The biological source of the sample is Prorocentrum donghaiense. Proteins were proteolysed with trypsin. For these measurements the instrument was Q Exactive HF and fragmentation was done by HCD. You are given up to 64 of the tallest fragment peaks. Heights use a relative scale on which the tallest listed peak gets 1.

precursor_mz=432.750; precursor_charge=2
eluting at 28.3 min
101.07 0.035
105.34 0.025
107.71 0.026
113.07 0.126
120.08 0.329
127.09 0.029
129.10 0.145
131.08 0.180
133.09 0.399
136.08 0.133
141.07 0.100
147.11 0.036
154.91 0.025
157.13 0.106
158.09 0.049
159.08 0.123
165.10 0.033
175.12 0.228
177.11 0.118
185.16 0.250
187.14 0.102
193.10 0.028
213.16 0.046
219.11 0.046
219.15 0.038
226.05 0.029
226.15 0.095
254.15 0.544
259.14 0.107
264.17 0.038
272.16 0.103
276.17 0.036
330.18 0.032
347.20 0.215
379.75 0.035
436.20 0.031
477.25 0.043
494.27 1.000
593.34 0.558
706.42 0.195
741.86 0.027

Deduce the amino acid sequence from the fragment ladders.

At charge 2+, a precursor m/z of 432.750 gives a neutral mass of 863.485 Da.

The y ions, taken from the C-terminus, build up from water plus a proton (19.018):
y1 175.12: +156.10 = R
y2 276.17: +101.05 = T
y3 347.20: +71.03 = A
y4 494.27: +147.07 = F
y5 593.34: +99.07 = V
y6 706.42: +113.08 = L/I
Between the last y ion and the whole peptide (MH+): 158.07 = a gap (could be A + S, or G + T, in either order)

Series: b; read from: N-terminus; start: a proton (1.007):
b2 159.08: +158.07 = a gap (could be A + S, or G + T, in either order)
b3 272.16: +113.08 = L/I

So far the sequence reads [158.07]LVFATR, with masses in place of the unread parts. I and L are not distinguished.

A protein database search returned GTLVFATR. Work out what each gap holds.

GT weighs 158.069, for the gap of 158.07.
Peptide mass: 863.487 Da (calculated).

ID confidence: 0.99
Peak labels:
| m/z | ion |
|---|---|
| 175.12 | y1 |
| 276.17 | y2 |
| 347.20 | y3 |
| 494.27 | y4 |
| 593.34 | y5 |
| 706.42 | y6 |
| 159.08 | b2 |
| 272.16 | b3 |
| 158.09 | y1-NH3 |
| 259.14 | y2-NH3 |
| 330.18 | y3-NH3 |
| 477.25 | y4-NH3 |
| 141.07 | b2-H2O |
| 254.15 | b3-H2O |
| 131.08 | a2 |
| 185.16 | int(LV-CO) |
| 213.16 | int(LV) |
| 219.11 | int(FA) |
| 120.08 | imm F |